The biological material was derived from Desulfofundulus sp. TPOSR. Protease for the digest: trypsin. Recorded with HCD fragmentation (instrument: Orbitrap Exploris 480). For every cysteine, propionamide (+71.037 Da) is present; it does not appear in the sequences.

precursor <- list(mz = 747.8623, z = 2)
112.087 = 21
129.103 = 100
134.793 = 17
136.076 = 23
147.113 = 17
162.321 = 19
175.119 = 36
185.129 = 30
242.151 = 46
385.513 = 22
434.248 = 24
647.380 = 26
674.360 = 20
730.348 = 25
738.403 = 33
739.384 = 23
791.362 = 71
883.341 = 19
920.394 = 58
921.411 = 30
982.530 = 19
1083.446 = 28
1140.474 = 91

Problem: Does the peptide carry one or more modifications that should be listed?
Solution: No modification to report.

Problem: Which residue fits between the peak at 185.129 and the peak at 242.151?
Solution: It works out to 57.022, which fits glycine (G) (residue mass 57.021).

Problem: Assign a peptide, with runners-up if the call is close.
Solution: IAGLGYEGSEDVER
Posterior probability: 0.99
Not ruled out: none

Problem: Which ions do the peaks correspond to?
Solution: y1 (175.119); y7 (791.362); y8 (920.394); y9 (1083.446); y10 (1140.474); b2 (185.129); b3 (242.151); immonium R-17 (112.087); immonium Y (136.076)

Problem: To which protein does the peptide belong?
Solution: Replicative DNA helicase (SAMN02745219_00818, A0A1M6D4N8, Desulfofundulus thermosubterraneus), residues 121 to 134.

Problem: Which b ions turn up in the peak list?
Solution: b2 and b3.

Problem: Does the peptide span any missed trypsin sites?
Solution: No.

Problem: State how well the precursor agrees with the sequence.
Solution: Theoretical m/z 747.8572; mass error +6.8 ppm.